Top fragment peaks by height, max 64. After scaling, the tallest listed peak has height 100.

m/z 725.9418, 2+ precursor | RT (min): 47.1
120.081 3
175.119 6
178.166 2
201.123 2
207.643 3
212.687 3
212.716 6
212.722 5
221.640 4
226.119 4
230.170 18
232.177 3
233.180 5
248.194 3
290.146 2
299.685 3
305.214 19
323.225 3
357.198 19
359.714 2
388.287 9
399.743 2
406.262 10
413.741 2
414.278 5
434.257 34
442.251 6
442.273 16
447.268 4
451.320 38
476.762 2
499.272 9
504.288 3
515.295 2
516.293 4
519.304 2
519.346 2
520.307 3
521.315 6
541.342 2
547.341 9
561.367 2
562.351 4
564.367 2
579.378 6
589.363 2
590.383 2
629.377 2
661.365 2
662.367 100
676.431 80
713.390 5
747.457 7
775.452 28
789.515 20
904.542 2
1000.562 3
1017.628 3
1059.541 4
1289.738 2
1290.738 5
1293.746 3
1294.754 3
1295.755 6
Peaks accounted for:
- int. PQ, 226.12
- whole tag, 305.21
- a1+, 406.26
- b1+, 434.26
- y1+, 451.32
- a2+, 519.35
- b2+, 547.34
- y2-H2O+, 561.37
- y2-NH3+, 562.35
- y2+, 579.38
- b3+, 662.37
- y3+, 676.43
- a4+, 747.46
- b4+, 775.45
- y4+, 789.52
- y5+, 904.54
- b6+, 1000.56
- y6+, 1017.63
Sequence: [TMTpro]-ELDLPQK[TMTpro]
Estimated probability: 98%
Competing matches: -
Calculated mass: 1449.8688 Da
Precursor error: +0.2 ppm
Matched intensity: 64%
Bonds covered: 6 of 6
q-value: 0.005
From protein: Activity-regulated cytoskeleton-associated protein (Arc, Q63053)
Stretches of unproven order: none

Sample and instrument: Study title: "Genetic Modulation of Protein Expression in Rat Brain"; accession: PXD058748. The material is from Rattus norvegicus. The sample: material: whole brain. The sample was digested using trypsin. MS2 spectra: HCD, acquired on Orbitrap Fusion.